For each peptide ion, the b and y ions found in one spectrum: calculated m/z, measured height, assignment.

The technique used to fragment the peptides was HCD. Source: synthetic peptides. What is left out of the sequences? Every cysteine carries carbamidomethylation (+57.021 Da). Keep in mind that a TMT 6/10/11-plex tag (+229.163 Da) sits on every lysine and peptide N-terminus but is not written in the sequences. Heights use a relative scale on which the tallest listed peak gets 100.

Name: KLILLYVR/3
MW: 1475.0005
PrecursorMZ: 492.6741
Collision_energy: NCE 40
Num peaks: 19
175.119 73 y1
274.187 6 y2
294.218 30 b1^2
350.760 42 b2^2
407.302 73 b3^2
437.251 9 y3
445.297 1 y7^2
463.844 100 b4^2
520.386 61 b5^2
550.335 14 y4
587.428 6 b1
601.917 10 b6^2
663.419 23 y5
700.512 5 b2
776.503 13 y6
813.596 6 b3
889.587 18 y7
926.680 8 b4
1039.764 5 b5

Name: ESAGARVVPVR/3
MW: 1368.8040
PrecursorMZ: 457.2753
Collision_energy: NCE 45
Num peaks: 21
175.119 100 y1
186.124 6 y3^2
274.187 6 y2
359.213 17 b1
363.243 1 y6^2
371.240 47 y3
401.224 68 b6^2
427.272 2 y8^2
446.245 22 b2
450.759 27 b7^2
462.791 2 y9^2
470.309 19 y4
500.293 22 b8^2
506.307 7 y10^2
517.282 14 b3
548.819 3 b9^2
569.377 16 y5
574.303 27 b4
598.353 2 b10^2
645.341 9 b5
1011.606 3 y10

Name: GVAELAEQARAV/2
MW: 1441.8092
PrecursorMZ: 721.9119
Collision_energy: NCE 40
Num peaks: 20
118.086 5 y1
189.123 12 y2
287.192 55 b1
345.224 8 y3
386.260 43 b2
416.262 10 y4
457.297 33 b3
544.320 31 y5
586.340 100 b4
627.854 17 b10^2
699.424 67 b5
744.400 14 y7
770.461 47 b6
857.484 19 y8
899.504 42 b7
986.527 10 y9
1027.562 7 b8
1057.564 23 y10
1098.599 9 b9
1156.632 6 y11

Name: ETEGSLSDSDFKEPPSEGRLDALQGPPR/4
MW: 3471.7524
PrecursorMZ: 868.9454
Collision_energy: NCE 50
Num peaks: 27
175.119 59 y1
272.172 18 y2
359.213 100 b1
369.224 33 y3
426.246 43 y4
460.260 44 b2
554.305 17 y5
589.303 55 b3
646.325 62 b4
667.389 14 y6
733.357 69 b5
738.426 83 y7
746.897 4 y14^2
795.423 11 y15^2
836.415 20 b19^3
846.441 14 b6
847.436 6 y21^3
853.453 27 y8
877.946 3 b12^2
933.473 7 b7
942.467 2 b13^2
966.537 12 y9
1039.520 3 b15^2
1048.500 15 b8
1135.532 2 b9
1250.559 11 b10
1397.627 2 b11

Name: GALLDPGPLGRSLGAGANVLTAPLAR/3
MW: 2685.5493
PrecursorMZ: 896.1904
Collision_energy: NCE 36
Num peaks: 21
175.119 5 y1
287.192 2 b1
358.229 4 b2
456.293 2 y4
471.313 6 b3
527.330 1 y5
584.397 4 b4
628.378 1 y6
699.424 56 b5
741.462 2 y7
853.498 2 b7
924.020 3 b18^2
973.555 3 b19^2
994.574 100 y21^2
1030.097 1 b20^2
1080.621 1 b21^2
1082.632 2 y11
1116.139 1 b22^2
1210.690 3 y13
1323.774 1 y14
1410.806 3 y15

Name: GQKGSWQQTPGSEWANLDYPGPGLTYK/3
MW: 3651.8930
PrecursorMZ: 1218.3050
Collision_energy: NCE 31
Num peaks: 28
376.276 14 y1
531.313 32 y8^2
539.339 9 y2
612.845 9 y9^2
640.387 14 y3
679.883 14 b8^2
730.407 32 b9^2
850.960 5 b12^2
907.545 18 y6
915.481 27 b13^2
964.567 14 y7
1008.521 14 b14^2
1044.039 18 b15^2
1061.619 100 y8
1097.555 14 y18^2
1101.061 18 b16^2
1102.641 5 b6
1157.603 18 b17^2
1215.116 55 b18^2
1224.683 32 y9
1230.700 9 b7
1296.648 36 b19^2
1339.710 18 y10
1358.758 9 b8
1373.685 5 b21^2
1452.794 5 y11
1459.806 18 b9
1566.837 5 y12

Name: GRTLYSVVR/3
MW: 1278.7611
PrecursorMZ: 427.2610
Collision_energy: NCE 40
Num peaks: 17
175.119 100 y1
222.150 20 b2^2
272.674 5 b3^2
274.187 18 y2
287.192 8 b1
329.216 7 b4^2
373.256 15 y3
410.748 15 b5^2
454.264 61 b6^2
460.288 74 y4
503.798 23 b7^2
553.332 9 b8^2
623.351 53 y5
736.435 14 y6
820.488 4 b5
837.483 12 y7
907.520 7 b6

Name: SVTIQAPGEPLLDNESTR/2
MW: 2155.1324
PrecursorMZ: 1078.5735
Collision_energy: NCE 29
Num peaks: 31
175.119 6 y1
276.167 1 y2
317.202 14 b1
363.199 9 y3
416.271 25 b2
492.241 3 y4
517.318 38 b3
606.284 52 y5
630.402 36 b4
721.311 7 y6
758.461 70 b5
829.498 85 b6
834.395 5 y7
926.551 1 b7
947.479 2 y8
983.572 2 b8
1044.532 41 y9
1112.615 27 b9
1173.575 4 y10
1230.596 8 y11
1322.752 3 b11
1327.649 100 y12
1398.686 40 y13
1435.836 2 b12
1526.745 24 y14
1550.863 12 b13
1639.829 12 y15
1740.876 16 y16
1793.948 2 b15
1839.945 5 y17
1982.028 2 b17

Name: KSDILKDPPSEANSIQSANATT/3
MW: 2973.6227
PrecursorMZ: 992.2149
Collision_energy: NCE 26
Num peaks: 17
221.113 3 y2
395.247 5 b3^2
406.193 3 y4
564.262 2 y6
686.960 5 b6^2
692.321 3 y7
744.474 100 b7^2
949.564 6 b11^2
985.082 5 b12^2
1042.104 5 b13^2
1085.620 2 b14^2
1142.162 8 b15^2
1206.191 9 b16^2
1249.707 2 b17^2
1285.226 5 b18^2
1377.766 2 b20^2
1487.697 3 y15

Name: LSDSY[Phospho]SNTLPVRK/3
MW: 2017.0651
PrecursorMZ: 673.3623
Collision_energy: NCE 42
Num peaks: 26
266.692 7 y2^2
343.254 63 b1
364.753 65 y4^2
376.276 94 y1
421.295 35 y5^2
430.286 34 b2
471.819 19 y6^2
528.840 9 y7^2
532.377 6 y2
545.313 100 b3
572.356 15 y8^2
632.345 45 b4
693.871 4 y9^2
728.498 53 y4
737.387 41 y10^2
794.900 9 y11^2
821.906 11 b12^2
838.416 25 y12^2
841.582 8 y5
875.375 21 b5
942.630 4 y6
962.407 15 b6
1056.673 6 y7
1076.450 21 b7
1143.705 8 y8
1177.498 4 b8

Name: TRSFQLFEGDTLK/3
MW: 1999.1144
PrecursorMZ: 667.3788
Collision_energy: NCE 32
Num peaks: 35
244.163 3 b2^2
287.679 4 b3^2
295.707 1 y3^2
331.218 1 b1
361.213 6 b4^2
376.276 55 y1
425.243 24 b5^2
446.253 1 y6^2
481.785 34 b6^2
487.319 1 b2
489.360 34 y2
519.787 3 y7^2
555.319 50 b7^2
590.407 61 y3
619.840 85 b8^2
648.351 21 b9^2
705.434 16 y4
705.864 100 b10^2
721.419 3 b4
756.388 26 b11^2
762.456 70 y5
812.930 12 b12^2
835.459 2 y12^2
849.478 8 b5
891.498 37 y6
962.562 10 b6
1038.567 20 y7
1109.630 6 b7
1151.651 4 y8
1238.673 4 b8
1279.710 1 y9
1295.695 1 b9
1410.721 3 b10
1426.778 2 y10
1624.853 1 b12

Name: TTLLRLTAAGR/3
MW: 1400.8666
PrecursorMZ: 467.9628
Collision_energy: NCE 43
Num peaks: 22
175.119 91 y1
187.611 1 y4^2
232.140 16 y2
303.178 34 y3
331.218 31 b1
372.727 7 y7^2
374.215 63 y4
407.771 29 b5^2
429.269 10 y8^2
432.266 100 b2
464.313 3 b6^2
475.262 87 y5
485.811 10 y9^2
514.837 20 b7^2
545.350 97 b3
550.355 22 b8^2
585.874 10 b9^2
588.346 65 y6
614.385 14 b10^2
658.434 22 b4
814.535 1 b5
1071.663 2 y10

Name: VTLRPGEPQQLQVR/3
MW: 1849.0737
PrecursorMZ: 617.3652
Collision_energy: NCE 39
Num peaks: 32
175.119 100 y1
258.169 1 y4^2
274.187 14 y2
329.239 35 b1
350.239 52 b4^2
402.246 14 y3
427.276 7 b6^2
430.286 38 b2
434.754 25 y7^2
491.798 97 b7^2
515.330 15 y4
540.324 7 b8^2
543.370 25 b3
576.312 9 y10^2
604.353 54 b9^2
643.389 24 y5
654.363 26 y11^2
668.383 74 b10^2
699.471 3 b4
724.925 33 b11^2
761.428 20 y13^2
771.447 13 y6
788.954 34 b12^2
838.488 10 b13^2
868.500 88 y7
982.588 4 b7
997.543 4 y8
1054.564 6 y9
1151.617 45 y10
1207.700 2 b9
1307.718 1 y11
1420.802 2 y12